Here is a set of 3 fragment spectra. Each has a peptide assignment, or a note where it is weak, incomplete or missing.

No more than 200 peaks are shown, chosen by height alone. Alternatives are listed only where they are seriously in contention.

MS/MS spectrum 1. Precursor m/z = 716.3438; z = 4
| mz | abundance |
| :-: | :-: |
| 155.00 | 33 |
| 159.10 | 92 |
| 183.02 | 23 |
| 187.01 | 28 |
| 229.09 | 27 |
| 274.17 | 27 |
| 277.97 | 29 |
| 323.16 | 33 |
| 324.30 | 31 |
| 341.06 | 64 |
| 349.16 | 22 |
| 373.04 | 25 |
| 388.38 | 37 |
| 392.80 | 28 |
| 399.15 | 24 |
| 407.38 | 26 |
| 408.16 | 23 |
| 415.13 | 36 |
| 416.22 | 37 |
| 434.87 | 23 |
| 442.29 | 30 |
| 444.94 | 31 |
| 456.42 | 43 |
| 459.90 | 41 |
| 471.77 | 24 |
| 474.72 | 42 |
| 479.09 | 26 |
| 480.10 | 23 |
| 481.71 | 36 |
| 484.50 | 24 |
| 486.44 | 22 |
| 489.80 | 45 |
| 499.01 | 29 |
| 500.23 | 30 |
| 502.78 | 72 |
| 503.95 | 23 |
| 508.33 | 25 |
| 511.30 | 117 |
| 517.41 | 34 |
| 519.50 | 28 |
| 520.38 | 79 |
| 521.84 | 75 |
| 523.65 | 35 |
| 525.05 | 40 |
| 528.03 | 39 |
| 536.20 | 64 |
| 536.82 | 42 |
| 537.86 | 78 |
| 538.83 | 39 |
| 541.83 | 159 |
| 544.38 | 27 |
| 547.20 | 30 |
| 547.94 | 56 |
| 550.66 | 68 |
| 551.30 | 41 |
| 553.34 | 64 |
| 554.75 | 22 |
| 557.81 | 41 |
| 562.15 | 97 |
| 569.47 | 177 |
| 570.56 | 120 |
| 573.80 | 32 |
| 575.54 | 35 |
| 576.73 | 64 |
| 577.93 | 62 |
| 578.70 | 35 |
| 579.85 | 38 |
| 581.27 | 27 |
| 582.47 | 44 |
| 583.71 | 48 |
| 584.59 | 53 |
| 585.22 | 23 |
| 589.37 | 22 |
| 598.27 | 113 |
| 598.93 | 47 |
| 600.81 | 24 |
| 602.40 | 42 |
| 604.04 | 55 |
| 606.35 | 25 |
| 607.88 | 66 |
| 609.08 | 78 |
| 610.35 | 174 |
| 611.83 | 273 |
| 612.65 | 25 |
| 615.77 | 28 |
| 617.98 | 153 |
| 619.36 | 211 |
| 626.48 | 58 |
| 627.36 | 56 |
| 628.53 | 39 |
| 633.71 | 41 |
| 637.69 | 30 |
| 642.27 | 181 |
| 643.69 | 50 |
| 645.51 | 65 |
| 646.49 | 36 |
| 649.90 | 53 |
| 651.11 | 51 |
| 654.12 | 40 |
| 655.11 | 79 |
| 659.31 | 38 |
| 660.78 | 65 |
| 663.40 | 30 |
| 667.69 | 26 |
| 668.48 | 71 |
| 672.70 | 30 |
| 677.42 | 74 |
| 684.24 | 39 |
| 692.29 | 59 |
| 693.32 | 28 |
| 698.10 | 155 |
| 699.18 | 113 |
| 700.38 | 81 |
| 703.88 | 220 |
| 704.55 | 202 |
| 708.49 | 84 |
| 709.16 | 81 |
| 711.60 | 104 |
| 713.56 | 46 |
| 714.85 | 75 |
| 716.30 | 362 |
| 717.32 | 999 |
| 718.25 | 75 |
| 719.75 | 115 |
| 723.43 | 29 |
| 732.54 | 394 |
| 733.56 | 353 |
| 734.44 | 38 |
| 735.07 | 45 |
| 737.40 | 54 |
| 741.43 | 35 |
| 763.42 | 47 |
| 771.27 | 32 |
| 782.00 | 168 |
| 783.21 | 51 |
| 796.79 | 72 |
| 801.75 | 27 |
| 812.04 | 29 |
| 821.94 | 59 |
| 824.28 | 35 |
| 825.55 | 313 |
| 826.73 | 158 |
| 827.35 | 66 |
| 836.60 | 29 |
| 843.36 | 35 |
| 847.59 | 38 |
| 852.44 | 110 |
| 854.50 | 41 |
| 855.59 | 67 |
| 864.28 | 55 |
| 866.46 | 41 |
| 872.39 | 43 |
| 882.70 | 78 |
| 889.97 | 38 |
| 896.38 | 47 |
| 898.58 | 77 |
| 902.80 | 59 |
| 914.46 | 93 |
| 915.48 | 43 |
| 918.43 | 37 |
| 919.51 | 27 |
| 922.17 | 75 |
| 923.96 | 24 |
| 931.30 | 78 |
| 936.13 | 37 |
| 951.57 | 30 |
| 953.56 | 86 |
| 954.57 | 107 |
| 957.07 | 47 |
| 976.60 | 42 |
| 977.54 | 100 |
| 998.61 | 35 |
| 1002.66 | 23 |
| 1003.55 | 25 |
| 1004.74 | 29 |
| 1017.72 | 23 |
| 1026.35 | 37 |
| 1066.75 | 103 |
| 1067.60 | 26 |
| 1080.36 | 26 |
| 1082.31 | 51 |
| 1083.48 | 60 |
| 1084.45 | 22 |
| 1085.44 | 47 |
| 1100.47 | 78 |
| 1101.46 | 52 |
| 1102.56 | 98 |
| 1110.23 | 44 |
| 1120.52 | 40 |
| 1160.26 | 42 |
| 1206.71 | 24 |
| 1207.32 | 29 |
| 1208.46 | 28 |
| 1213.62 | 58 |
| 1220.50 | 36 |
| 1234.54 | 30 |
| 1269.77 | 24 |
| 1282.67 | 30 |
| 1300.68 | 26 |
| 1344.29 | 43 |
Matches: {"SESHQEESWLSVGPGGEITELPASAHK": 0.99}
Backbone bonds with an ion: 15 of 26
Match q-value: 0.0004
Protein match: Transcription termination factor 1 (TTF1, Q15361)
Taxon: Homo sapiens
Specificity: one end was not made by the enzyme
Order taken from the database: S1-Q5, P14-E17, P22-A23, S24-K27
Peak assignments:
ion	m/z
y_15^2	732.54
y_17^2	825.55
y_14^2	703.88
b_5	569.47
y_6	610.35
y_16^2	782.00
b_6	698.10
y_11^2 or b_10-H2O^2	598.27
y_8	852.44
y_10	1066.75
b_8	914.46
imm(W)	159.10
y_9	953.56
b_9	1100.47
b_7	827.35
b_10	1213.62
b_9 isotope	1101.46
b_8-H2O	896.38
b_8 isotope	915.48
y_4	442.29
y_7	723.43
b_11	1300.68
y_10 isotope	1067.60

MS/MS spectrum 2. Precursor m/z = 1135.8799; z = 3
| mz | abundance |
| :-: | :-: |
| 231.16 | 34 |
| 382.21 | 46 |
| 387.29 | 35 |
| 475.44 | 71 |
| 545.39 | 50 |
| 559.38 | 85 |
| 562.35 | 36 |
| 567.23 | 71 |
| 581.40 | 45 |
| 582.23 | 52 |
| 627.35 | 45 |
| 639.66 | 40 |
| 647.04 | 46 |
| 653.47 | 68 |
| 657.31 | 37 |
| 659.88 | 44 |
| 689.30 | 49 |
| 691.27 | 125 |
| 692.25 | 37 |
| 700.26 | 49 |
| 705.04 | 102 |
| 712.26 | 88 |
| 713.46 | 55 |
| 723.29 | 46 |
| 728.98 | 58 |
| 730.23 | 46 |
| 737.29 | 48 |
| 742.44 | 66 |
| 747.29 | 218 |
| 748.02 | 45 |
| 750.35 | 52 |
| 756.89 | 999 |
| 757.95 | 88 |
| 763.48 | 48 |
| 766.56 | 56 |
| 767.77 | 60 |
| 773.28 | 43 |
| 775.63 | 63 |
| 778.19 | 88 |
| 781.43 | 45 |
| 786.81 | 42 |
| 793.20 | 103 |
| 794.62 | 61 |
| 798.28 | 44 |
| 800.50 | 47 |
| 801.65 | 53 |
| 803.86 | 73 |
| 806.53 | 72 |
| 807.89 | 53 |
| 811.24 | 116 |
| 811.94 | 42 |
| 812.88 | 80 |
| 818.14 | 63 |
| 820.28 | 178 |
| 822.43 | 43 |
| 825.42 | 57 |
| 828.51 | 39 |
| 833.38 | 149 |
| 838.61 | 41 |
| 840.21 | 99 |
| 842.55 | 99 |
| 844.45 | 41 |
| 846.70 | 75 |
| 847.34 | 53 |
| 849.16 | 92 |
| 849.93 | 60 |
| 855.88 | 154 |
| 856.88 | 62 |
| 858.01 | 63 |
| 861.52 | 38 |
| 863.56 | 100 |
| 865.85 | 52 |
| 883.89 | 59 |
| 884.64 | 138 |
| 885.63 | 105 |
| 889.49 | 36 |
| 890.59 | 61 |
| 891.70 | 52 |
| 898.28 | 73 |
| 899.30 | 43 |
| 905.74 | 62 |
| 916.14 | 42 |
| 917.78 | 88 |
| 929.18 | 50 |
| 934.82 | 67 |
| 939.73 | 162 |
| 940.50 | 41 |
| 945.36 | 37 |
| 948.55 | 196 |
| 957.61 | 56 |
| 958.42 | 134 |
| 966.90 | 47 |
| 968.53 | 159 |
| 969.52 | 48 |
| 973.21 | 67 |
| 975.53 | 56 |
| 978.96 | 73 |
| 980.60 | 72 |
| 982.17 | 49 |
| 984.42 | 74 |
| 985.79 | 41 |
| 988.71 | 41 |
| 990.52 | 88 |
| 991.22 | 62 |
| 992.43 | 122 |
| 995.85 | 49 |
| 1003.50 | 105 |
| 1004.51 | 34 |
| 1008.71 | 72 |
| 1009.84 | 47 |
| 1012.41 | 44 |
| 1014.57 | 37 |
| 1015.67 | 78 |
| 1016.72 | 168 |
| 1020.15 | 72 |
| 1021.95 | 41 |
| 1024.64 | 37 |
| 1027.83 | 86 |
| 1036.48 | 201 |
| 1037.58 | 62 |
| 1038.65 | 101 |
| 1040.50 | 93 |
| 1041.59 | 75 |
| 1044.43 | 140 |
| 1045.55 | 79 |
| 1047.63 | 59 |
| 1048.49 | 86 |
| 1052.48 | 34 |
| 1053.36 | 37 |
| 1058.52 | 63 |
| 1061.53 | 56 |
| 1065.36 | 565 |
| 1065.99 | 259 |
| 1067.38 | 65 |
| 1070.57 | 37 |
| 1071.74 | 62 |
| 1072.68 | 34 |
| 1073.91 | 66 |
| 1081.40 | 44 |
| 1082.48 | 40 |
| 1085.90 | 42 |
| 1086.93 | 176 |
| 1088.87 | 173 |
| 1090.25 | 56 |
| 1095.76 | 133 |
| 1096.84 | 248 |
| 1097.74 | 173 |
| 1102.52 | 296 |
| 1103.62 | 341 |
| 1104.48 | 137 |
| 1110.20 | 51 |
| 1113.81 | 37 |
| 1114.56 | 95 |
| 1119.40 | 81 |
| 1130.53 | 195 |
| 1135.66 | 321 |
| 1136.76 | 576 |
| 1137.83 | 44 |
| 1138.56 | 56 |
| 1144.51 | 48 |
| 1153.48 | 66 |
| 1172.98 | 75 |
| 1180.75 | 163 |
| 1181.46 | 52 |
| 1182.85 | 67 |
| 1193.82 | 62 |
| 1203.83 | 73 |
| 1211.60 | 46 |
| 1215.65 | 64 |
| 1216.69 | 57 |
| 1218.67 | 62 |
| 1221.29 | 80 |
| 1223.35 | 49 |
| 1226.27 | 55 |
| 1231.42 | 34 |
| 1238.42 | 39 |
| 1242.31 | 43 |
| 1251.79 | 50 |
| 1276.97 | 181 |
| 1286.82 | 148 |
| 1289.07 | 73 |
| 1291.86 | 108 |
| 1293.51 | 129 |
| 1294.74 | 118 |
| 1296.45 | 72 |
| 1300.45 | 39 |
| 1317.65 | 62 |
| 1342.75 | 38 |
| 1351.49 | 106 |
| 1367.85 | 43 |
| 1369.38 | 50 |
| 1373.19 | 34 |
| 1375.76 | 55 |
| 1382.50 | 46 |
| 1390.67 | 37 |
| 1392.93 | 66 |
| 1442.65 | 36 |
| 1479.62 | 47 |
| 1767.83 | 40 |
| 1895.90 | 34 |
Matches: {"VMSNLVEHNGVLESEAGQPQALGSSGTC[Trioxidation]SSLKK": 0.35, "other": 0.65}
Peak assignments:
ion	m/z
y_11	1102.52
b_15^2 or y_16^2	820.28
b_11	1180.75
b_16^2	855.88
y_13	1286.82
y_9	958.42
y_29^3 or y_20^2	992.43
y_17-H2O^2	840.21
y_17^2	849.16
b_13^2	712.26
y_4	475.44
b_9	1024.64
b_2	231.16

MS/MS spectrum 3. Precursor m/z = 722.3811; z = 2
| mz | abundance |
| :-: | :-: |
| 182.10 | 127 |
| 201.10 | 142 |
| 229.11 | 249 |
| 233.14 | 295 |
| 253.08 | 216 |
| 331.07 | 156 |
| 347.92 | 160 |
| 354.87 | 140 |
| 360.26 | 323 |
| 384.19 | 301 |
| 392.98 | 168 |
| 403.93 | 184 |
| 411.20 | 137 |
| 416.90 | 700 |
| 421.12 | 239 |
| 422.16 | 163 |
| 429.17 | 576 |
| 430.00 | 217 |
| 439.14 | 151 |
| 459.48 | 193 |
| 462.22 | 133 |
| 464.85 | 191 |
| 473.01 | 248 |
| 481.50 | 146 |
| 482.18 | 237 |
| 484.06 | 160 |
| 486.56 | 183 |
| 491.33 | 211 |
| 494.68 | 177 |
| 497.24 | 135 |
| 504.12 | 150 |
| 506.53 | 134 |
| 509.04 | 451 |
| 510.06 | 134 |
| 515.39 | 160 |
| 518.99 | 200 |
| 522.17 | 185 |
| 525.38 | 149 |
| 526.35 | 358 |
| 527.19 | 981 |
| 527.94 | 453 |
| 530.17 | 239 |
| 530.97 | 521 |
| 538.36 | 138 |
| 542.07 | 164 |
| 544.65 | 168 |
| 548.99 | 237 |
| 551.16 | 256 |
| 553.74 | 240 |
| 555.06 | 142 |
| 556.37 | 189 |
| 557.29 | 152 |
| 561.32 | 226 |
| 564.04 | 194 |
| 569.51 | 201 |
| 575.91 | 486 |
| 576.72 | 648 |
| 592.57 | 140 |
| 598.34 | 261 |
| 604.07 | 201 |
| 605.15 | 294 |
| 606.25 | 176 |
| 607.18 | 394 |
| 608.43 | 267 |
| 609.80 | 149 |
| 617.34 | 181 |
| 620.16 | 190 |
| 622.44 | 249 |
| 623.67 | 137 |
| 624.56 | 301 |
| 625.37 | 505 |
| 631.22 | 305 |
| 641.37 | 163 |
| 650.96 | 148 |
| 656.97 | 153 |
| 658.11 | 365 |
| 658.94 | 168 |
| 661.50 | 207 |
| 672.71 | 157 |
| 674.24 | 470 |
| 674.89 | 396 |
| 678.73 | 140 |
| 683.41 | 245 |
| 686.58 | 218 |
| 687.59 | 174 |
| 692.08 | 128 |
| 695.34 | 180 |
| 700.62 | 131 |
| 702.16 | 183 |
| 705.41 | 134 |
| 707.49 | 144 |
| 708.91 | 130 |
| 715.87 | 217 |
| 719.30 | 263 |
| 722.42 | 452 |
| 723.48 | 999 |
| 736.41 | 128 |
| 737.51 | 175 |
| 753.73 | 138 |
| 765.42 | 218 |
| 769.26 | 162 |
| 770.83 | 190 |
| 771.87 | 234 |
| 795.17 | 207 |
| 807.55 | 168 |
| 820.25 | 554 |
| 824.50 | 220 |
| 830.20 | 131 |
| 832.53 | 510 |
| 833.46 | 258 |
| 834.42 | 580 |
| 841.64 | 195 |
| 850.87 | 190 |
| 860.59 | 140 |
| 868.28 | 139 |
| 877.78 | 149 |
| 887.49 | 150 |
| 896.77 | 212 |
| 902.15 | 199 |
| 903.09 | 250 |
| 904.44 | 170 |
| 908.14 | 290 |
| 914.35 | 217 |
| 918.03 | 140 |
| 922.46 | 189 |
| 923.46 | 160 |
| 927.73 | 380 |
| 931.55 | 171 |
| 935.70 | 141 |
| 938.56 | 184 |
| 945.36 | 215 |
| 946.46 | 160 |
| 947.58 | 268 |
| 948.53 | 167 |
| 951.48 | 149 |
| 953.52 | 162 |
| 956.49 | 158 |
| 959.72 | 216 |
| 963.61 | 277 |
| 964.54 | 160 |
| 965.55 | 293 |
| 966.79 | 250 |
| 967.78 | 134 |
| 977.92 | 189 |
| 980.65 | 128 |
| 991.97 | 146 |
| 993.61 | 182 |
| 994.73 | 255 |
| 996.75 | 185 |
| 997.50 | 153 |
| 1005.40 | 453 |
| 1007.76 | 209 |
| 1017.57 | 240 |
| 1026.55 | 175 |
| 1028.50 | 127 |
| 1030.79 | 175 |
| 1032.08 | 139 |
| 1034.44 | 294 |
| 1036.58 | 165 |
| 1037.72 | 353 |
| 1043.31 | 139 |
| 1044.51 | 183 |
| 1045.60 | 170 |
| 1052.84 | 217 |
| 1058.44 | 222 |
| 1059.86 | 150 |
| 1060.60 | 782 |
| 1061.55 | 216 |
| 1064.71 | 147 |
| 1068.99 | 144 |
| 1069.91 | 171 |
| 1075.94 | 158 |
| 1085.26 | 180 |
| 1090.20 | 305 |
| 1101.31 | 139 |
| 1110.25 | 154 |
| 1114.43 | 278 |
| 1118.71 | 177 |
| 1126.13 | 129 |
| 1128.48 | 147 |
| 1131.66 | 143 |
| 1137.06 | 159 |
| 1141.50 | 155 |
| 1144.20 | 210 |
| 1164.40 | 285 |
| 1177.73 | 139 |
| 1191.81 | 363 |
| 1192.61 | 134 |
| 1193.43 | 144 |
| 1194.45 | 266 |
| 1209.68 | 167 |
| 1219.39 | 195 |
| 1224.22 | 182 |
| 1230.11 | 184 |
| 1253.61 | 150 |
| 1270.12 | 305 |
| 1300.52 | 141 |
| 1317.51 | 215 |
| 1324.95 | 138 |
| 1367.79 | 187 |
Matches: {"EVPLPSNPILMAY": 0.60, "other": 0.40}
Peak assignments:
ion	m/z
b_10	1060.60
b_8	834.42
y_9	1005.40
b_11	1191.81
y_3	384.19
b_9	947.58
b_2	229.11
y_2	253.08
b_10 isotope	1061.55
y_10	1118.71
b_7	737.51
b_9 isotope	948.53
b_4	439.14
y_6	707.49
a_2	201.10
a_4	411.20
y_4	497.24
y_1	182.10

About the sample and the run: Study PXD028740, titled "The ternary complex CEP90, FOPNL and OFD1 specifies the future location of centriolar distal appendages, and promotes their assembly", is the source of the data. Sample source (organism): Homo sapiens. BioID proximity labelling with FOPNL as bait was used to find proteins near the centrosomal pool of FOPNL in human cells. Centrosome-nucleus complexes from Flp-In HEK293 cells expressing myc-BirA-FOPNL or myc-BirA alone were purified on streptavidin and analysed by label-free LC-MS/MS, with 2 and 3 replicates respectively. Sample conditions: strain: HEK293 Flp-In T-REx; material: centrosome-nucleus complexes; extract: streptavidin pull-down (BioID). The protease here was trypsin. Fragmentation by CID; spectra measured on Orbitrap Fusion. Fragments were measured at unit resolution, so match them within 0.5 m/z.